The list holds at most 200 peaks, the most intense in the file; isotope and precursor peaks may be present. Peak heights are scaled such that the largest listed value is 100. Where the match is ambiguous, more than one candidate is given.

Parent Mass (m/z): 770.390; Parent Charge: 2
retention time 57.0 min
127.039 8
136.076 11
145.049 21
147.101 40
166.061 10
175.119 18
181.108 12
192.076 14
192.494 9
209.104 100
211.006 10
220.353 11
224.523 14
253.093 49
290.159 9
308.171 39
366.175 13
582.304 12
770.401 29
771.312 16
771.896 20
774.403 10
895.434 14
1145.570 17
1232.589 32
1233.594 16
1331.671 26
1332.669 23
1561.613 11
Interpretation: AHVSELESELAAQR
How sure: very likely
Modified residues: none
Calculated mass: 1538.7689 Da
Backbone bonds with an ion: 5 of 13
Protein match: Uncharacterized protein (CHLRE_12g542700v5, A0A2K3D6S4)
Protein positions: 895-908
Taxon: Chlamydomonas reinhardtii
Neutral mass: 1538.765 Da
Order not fixed by the main ion series: A1-H2, E5-E7, S8-Q13
Assignments: y1 = 175.119, a2 = 181.108, b2 = 209.104, b3-H2O = 290.159, b3 = 308.171, y7 = 774.403, y10 = 1145.570, y11 = 1232.589, y11 M+1 = 1233.594, y12 = 1331.671, y12 M+1 = 1332.669

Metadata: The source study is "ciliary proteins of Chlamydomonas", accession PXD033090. The sample under study is from Chlamydomonas reinhardtii. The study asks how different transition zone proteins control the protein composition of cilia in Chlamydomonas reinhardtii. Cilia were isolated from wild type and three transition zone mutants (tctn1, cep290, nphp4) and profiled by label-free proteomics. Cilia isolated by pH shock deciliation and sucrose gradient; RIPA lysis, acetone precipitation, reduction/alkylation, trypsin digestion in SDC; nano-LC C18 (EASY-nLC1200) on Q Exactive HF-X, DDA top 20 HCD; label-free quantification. Conditions of this sample: strain: 21gr (CC-1690, mt+); genotype: wild type; material: cilia. The sample was digested using trypsin. The method of fragmentation was HCD.